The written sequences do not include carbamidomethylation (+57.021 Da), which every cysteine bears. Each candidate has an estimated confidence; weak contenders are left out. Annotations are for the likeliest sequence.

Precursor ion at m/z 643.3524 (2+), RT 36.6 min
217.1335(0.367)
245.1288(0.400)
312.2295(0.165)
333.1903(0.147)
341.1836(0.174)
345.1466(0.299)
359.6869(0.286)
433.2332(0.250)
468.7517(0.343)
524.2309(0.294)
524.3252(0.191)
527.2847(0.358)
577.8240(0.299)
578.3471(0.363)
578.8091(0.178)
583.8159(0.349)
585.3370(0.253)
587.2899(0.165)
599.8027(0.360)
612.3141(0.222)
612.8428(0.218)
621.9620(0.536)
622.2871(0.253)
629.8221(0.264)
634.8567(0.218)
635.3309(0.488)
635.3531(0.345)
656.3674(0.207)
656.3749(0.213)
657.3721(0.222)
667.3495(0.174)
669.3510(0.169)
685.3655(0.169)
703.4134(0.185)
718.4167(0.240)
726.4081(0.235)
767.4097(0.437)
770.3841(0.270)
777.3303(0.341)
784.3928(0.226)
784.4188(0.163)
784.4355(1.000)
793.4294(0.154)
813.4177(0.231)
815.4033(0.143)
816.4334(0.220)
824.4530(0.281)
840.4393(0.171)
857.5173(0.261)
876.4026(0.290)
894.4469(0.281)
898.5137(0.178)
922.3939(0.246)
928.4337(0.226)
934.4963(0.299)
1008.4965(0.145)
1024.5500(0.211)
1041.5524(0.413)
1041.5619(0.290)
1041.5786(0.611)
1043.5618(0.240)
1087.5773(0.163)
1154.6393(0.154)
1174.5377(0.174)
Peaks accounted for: 217.1335 a2; 245.1288 b2; 341.1836 y3-NH3; 577.8240 y11 2+; 585.3370 y5; 612.3141 b6-H2O; 656.3749 y6; 767.4097 y7-NH3; 784.4355 y7; 815.4033 b8; 1008.4965 b10-NH3; 1024.5500 y10-NH3; 1041.5619 y10; 1154.6393 y11
Plausible peptides:
1) MLSGIQANIPNK | 0.99
Modified residues: none
Monoisotopic mass: 1284.6860 Da
Precursor error: +3.3 ppm
Share of listed intensity explained: 25%
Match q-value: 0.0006
Protein: N(4)-bis(Aminopropyl)spermidine synthase (NEF87_000160, A0ABY6HK21)
Precursor neutral mass: 1284.690 Da
Order not fixed by the main ion series: S3-I5, I9-K12

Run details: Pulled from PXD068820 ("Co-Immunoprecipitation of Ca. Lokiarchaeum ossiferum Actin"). The sample was sourced from Candidatus Lokiarchaeum ossiferum. The study asks which proteins interact with the archaeal actin homologue (Lokiactin) in the Asgard archaeon Candidatus Lokiarchaeum ossiferum, as part of work on actin-dependent protrusion dynamics and crawling motility. Formaldehyde-crosslinked enrichment cultures were lysed, and Lokiactin complexes were immunoprecipitated with an anti-Lokiactin antibody, with IgG beads as the negative control, in replicate pull-downs. Recorded for this sample: material: formaldehyde-crosslinked cell lysate; treatment: anti-Lokiactin antibody pull-down; extract: immunoprecipitation, on-bead digest. Digestion of the proteins employed trypsin. These spectra were measured on timsTOF HT.